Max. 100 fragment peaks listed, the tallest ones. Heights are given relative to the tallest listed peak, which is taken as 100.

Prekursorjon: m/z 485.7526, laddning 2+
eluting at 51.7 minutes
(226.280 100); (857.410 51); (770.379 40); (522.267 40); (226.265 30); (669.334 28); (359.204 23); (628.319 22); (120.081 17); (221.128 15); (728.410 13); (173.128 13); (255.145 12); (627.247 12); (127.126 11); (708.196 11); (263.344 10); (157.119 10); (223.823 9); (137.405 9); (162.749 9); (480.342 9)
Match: ISTFYSPR
Estimated confidence: firm, 99%
Molecular formula: C45H67N11O13
Calculated monoisotopic mass: 969.4920 Da
Mass error: -1.4 ppm
Matched intensity: 45%
Bonds covered: 5 of 7
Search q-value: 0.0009
Measured neutral mass: 969.491 Da
Explained peaks: 120.081 (immonium F) | 173.128 (a2) | 255.145 (y2-NH3) | 359.204 (y3) | 522.267 (y4) | 669.334 (y5) | 770.379 (y6) | 857.410 (y7)

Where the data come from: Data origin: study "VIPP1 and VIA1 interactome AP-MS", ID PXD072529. The study covers Synechocystis sp. PCC 6803 and Chlamydomonas reinhardtii. Proteolytic enzyme: trypsin. Fragmentation type: HCD.